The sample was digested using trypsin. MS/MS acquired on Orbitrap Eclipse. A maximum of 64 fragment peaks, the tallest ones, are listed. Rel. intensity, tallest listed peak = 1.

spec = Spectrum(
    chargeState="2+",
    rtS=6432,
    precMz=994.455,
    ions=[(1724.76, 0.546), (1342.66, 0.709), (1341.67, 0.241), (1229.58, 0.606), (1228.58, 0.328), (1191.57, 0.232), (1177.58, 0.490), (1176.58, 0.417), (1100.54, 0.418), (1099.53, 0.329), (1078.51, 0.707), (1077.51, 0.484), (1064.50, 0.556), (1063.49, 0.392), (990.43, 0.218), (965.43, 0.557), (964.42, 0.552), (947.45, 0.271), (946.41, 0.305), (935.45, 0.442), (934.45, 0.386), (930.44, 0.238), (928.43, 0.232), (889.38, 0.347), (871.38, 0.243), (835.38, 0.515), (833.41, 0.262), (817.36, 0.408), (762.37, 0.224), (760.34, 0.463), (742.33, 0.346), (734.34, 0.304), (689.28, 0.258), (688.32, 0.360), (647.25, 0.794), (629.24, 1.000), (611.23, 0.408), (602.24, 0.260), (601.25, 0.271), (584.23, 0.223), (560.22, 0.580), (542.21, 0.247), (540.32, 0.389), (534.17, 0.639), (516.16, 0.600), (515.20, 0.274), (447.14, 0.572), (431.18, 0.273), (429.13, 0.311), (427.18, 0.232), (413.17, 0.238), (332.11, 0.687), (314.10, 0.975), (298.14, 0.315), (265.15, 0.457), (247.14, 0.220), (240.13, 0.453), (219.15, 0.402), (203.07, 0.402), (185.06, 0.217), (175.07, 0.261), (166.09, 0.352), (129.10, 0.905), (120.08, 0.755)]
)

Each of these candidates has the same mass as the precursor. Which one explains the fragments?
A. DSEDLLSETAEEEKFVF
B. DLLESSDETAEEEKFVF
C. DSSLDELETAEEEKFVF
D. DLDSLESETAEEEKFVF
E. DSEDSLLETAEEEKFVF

Option E. Compare the matched b and y ions: 12 for A, 8 for B, 11 for C, 9 for D and 14 for E.

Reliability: 99%
Peak assignments: 120.08 -> F immonium; 166.09 -> y1; 175.07 -> a2; 185.06 -> b2-H2O; 203.07 -> b2; 247.14 -> y2-H2O; 265.15 -> y2; 314.10 -> b3-H2O; 332.11 -> b3; 429.13 -> b4-H2O; 431.18 -> int ETAE; 447.14 -> b4; 516.16 -> b5-H2O; 534.17 -> b5; 540.32 -> y4; 629.24 -> b6-H2O; 647.25 -> b6; 742.33 -> b7-H2O; 760.34 -> b7; 871.38 -> b8-H2O; 889.38 -> b8; 928.43 -> y16-NH3^2; 990.43 -> b9; 1099.53 -> y9; 1100.54 -> y9+i; 1228.58 -> y10; 1341.67 -> y11